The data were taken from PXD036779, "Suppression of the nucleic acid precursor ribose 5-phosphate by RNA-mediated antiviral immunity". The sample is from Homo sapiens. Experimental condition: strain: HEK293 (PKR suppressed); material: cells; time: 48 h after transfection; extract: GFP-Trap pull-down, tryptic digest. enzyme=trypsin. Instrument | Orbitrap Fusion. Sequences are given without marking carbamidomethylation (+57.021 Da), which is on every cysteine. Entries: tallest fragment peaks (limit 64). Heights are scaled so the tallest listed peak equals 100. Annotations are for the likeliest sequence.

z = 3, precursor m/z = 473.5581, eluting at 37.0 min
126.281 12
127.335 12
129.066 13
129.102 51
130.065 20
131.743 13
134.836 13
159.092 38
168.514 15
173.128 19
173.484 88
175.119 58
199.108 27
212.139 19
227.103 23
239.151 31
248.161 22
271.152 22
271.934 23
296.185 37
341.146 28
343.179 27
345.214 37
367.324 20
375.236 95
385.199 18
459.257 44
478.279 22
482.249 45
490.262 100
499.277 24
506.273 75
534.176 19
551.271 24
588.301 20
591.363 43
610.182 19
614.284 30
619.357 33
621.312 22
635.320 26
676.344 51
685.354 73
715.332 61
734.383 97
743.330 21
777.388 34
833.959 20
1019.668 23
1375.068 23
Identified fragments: 175.12 (y1+) | 375.24 (y3+) | 490.26 (y4+) | 676.34 (y5+) | 777.39 (y6+) | 271.15 (b2+) | 482.25 (b5+) | 743.33 (b7+) | 715.33 (a7+) | 159.09 (imm(W))
Sequence: NRGPGCTWDSLR (confidence 0.99)
Molecular formula: C58H91N21O19S
Theoretical neutral mass: 1417.6521 Da
Precursor mass error: +0.3 ppm
Share of listed intensity explained: 30%
Bonds covered: 7 of 11
Source protein: RISC-loading complex subunit TARBP2 (TARBP2, Q15633)
Probable second peptide in the scan: VRYSLDPENPTK/3 at m/z 473.58, with 248.16 (y2+) | 345.21 (y3+) | 459.26 (y4+) | 506.27 (b4+) | 588.30 (y5+) | 619.36 (b5+) | 685.35 (y6+) | 734.38 (b6+)